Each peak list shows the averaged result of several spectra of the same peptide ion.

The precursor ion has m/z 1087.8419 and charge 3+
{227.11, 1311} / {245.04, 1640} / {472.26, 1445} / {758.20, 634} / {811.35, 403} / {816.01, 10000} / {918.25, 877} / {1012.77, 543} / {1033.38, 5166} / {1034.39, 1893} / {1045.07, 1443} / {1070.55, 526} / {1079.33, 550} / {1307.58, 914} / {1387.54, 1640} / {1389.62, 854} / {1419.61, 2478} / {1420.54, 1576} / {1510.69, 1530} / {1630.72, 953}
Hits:
- KPEDWDDKEYIPDPEDKKPEGYDDIPK (60%)
Peak annotations: {"y(2)-NH3": 227.11, "y(4)": 472.26, "y(13)-H2O++": 758.20, "y(14)++": 816.01, "y(8)-H2O": 918.25, "y(25)+++": 1012.77, "y(9)": 1033.38, "y(9) M+1": 1034.39, "y(26)+++": 1045.07, "y(12)-NH3 or y(23)-H2O++": 1387.54, "b(11)": 1419.61, "b(11) M+1": 1420.54, "y(14)": 1630.72}

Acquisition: Material from Zea mays was analysed. Fragmented using HCD. Fragments were measured at unit resolution, so match them within 0.5 m/z.